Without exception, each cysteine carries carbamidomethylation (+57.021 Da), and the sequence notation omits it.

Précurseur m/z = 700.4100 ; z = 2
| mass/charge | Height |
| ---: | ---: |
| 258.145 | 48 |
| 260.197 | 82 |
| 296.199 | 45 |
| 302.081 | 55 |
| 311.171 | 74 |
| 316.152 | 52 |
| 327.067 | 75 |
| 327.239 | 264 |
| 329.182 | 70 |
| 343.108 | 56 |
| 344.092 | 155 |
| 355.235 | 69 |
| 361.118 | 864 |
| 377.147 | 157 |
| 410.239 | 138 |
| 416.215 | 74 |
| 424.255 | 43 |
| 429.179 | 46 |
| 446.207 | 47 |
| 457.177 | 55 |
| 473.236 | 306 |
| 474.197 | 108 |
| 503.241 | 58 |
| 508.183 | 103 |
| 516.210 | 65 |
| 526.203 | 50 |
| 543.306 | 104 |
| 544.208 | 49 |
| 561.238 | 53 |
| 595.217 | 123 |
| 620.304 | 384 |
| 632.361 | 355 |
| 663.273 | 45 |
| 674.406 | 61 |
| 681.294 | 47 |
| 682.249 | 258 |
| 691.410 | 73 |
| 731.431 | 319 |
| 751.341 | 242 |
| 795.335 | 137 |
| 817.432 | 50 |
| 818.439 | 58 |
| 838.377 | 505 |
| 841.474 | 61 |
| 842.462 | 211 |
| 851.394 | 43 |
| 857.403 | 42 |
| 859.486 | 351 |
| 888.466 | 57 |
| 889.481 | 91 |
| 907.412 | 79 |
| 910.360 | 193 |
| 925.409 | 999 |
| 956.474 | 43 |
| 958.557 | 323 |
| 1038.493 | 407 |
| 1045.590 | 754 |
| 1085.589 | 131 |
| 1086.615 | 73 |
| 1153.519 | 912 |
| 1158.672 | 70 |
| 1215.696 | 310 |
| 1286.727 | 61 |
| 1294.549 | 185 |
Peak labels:
internal-GLS: 258.145
y2: 260.197
internal-TDV: 316.152
a4: 327.239
internal-AGLS: 329.182
b4: 355.235
b5-18: 424.255
y6: 632.361
precursor-18^2+: 691.410
y7: 731.431
y8-18: 841.474
y8-17: 842.462
y8: 859.486
y9: 958.557
y10: 1045.590
y11: 1158.672
y12: 1215.696
y13: 1286.727
Best candidate: LAGLSVQVGTDVLK, 99%
PTMs: none
Monoisotopic mass: 1398.8082 Da
Precursor error: -2.0 ppm
Explained intensity: 31%
Bond coverage: 9 of 13
Protein match: ABC1 domain protein (MXAN_0725, Q1DED0)
Protein's organism: Myxococcus xanthus
Probably mixed in: NMDLSSMFGGDPK (2+), giving b3 361.118, y4 416.215, y5 473.236, b5 561.238, y6 620.304, y7 751.341, y8 838.377, y9 925.409, y10 1038.493, y11 1153.519

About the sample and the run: The sample under study is from Myxococcus xanthus DK 1622. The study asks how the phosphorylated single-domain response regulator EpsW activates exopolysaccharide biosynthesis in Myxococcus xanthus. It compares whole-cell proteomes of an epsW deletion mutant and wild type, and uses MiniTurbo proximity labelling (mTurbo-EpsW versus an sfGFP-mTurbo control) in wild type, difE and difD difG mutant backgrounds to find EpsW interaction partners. Cleavage enzyme: trypsin. Fragmentation: HCD; instrument: Orbitrap Exploris 480.